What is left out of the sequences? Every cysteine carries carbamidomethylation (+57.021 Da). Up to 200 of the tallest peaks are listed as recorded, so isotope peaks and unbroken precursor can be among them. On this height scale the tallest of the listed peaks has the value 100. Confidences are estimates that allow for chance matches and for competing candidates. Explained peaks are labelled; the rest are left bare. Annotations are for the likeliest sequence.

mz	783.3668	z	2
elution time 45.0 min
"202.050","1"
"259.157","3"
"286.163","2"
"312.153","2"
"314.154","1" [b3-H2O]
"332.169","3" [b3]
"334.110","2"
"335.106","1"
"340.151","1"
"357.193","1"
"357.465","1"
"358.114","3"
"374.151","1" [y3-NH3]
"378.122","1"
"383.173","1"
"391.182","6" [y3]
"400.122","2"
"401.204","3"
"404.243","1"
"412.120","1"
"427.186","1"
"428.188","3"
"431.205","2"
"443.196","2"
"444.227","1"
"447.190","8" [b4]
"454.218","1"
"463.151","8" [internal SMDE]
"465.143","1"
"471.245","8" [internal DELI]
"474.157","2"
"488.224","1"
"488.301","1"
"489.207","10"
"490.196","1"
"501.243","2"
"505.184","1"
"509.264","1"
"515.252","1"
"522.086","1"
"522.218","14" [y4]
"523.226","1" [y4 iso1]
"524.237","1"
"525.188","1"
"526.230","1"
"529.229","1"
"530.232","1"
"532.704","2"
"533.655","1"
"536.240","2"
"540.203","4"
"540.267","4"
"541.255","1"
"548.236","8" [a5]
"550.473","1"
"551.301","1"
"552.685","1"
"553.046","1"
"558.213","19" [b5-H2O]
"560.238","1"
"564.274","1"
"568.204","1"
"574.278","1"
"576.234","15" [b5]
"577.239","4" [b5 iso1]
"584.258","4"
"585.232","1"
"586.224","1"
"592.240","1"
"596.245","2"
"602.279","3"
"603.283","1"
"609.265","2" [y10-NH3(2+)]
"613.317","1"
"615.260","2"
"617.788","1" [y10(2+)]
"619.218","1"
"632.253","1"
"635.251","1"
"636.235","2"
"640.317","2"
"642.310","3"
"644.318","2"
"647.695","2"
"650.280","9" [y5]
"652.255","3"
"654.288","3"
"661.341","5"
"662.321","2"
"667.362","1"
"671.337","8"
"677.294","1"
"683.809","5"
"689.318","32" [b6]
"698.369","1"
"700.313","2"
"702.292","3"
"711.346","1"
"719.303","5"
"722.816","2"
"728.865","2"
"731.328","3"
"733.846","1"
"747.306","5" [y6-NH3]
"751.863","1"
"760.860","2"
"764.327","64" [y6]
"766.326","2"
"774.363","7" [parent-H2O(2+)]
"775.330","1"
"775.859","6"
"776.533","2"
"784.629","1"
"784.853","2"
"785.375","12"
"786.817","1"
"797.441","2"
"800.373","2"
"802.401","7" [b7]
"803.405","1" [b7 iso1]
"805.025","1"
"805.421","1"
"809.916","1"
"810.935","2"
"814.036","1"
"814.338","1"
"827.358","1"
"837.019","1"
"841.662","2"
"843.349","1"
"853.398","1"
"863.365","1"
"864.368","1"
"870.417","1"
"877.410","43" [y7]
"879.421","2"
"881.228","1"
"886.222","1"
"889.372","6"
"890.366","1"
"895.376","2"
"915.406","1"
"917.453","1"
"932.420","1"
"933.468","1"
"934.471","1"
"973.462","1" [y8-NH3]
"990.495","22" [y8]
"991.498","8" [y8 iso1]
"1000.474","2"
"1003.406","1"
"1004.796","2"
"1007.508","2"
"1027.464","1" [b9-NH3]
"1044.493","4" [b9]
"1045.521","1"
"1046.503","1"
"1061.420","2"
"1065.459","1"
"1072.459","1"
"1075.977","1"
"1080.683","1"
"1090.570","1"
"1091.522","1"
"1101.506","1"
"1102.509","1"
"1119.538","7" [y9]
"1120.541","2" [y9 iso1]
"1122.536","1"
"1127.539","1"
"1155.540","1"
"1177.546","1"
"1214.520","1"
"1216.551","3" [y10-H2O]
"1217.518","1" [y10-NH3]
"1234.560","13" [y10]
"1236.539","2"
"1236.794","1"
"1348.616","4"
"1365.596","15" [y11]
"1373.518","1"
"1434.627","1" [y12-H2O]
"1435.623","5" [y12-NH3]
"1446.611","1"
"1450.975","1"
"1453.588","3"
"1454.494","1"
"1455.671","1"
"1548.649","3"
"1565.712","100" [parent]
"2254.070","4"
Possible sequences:
#1 ISMDELINQMDEK - secure, 99%
PTMs: none
Chemical formula: C64H108N16O25S2
Theoretical neutral mass: 1564.7113 Da
Precursor error: +4.9 ppm
Intensity explained: 64%
Source protein: Cobalt-zinc-cadmium resistance protein CzcA (SAMN05444388_1218, A0A1M5VXK3)
Taxon: Flavobacterium johnsoniae
Precursor neutral mass: 1564.719 Da

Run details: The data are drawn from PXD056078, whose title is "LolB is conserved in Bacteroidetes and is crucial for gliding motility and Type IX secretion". The sample originates from Flavobacterium johnsoniae. The peptides come from proteins digested with trypsin. The mass spectrometer used for acquisition was timsTOF Pro.